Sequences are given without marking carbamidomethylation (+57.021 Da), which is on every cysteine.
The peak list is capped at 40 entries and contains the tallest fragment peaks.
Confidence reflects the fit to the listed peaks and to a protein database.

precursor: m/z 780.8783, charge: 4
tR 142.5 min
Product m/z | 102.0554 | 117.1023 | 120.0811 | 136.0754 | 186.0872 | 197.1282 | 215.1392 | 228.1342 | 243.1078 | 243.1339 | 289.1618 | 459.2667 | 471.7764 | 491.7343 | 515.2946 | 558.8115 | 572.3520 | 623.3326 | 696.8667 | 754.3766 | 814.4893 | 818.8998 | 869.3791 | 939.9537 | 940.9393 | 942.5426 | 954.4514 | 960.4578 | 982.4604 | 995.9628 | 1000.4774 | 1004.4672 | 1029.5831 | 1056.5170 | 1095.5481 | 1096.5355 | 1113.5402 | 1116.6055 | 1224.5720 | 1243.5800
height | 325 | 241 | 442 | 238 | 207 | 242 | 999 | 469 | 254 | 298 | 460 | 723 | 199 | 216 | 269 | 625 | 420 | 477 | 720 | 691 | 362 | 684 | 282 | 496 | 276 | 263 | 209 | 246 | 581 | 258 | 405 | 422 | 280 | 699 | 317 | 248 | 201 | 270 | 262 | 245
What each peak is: 289.1618 (y3 +GRG), 459.2667 (y5 +LG), 814.4893 (y9), 942.5426 (y11 +GA), 471.7764 (y11^2), 1029.5831 (y12 +S), 515.2946 (y12^2), 1116.6055 (y13 +S), 558.8115 (y13^2), 623.3326 (y14^2 +E), 696.8667 (y15^2 +F), 754.3766 (y16^2 +D), 818.8998 (y17^2 +E), 939.9537 (y20^2 +GGQ), 1004.4672 (y21^2 +E), 243.1339 (b2 +EI), 1000.4774 (b8), 1113.5402 (b9 +L), 995.9628 (y21-17^2), 869.3791 (b7-18), 982.4604 (b8-18), 491.7343 (b8-18^2), 1095.5481 (b9-18), 1096.5355 (b9-17), 1224.5720 (b10-18), 102.0554 (a1), 215.1392 (a2), 186.0872 (GQ internal), 228.1342 (NL internal), 243.1078 (GGQ internal), 120.0811 (imm. F), 136.0754 (imm. Y)
ID: EIETYHNLLEGGQEDFESSGAGKIGLGGRG - probable, 90%
Modified residues: none | Chemical formula: C133H206N38O49 | Monoisotopic mass: 3119.4796 Da | Mass error: +1.4 ppm | Backbone bonds with an ion: 14 of 29 | Species: Homo sapiens | Order not fixed by the main ion series: E1-I2, E3-L8, G11-Q13, G20-A21, G22-G25, L26-G27, G28-G30

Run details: The material is from Homo sapiens. The experiment used HCD for fragmentation.